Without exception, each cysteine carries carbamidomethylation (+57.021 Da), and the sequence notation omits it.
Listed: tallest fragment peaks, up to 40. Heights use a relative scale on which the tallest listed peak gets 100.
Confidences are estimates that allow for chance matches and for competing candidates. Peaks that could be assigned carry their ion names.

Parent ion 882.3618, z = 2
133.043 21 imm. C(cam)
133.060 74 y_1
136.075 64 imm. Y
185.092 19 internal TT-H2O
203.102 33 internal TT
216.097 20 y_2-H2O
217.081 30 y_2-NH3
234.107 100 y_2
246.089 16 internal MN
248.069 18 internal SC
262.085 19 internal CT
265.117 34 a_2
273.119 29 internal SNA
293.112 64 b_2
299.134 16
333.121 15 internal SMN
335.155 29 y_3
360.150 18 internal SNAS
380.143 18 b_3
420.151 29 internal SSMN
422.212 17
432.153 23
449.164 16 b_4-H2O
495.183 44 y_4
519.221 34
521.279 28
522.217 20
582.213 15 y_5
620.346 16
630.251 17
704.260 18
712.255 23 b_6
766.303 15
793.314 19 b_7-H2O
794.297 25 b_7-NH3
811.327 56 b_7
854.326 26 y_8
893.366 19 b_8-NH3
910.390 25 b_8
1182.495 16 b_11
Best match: YESSMNVVSNASCTTN, probability 0.99
Modifications: only the fixed ones | Elemental formula: C69H110N20O30S2 | Calculated monoisotopic mass: 1762.7138 Da | Precursor mass error: -2.7 ppm | Backbone bonds with an ion: 10 of 15 | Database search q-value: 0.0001 | Protein: Glyceraldehyde-3-phosphate dehydrogenase (LOC116300146, A0A6P8I9T7) | Peptide ends: one end was not made by the enzyme | Order not fixed by the main ion series: Y1-E2, S4-N6, S9-A11

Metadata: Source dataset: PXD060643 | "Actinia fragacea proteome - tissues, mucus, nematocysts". Species of origin: Actinia fragacea. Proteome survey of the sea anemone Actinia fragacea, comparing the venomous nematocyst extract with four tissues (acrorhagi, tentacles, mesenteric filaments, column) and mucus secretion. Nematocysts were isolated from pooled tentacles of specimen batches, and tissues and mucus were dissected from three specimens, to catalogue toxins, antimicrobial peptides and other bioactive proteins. Sample conditions: extract: SDT buffer protein extract, trypsin digest. Digestion protease: trypsin. Acquisition: HCD on Q Exactive HF.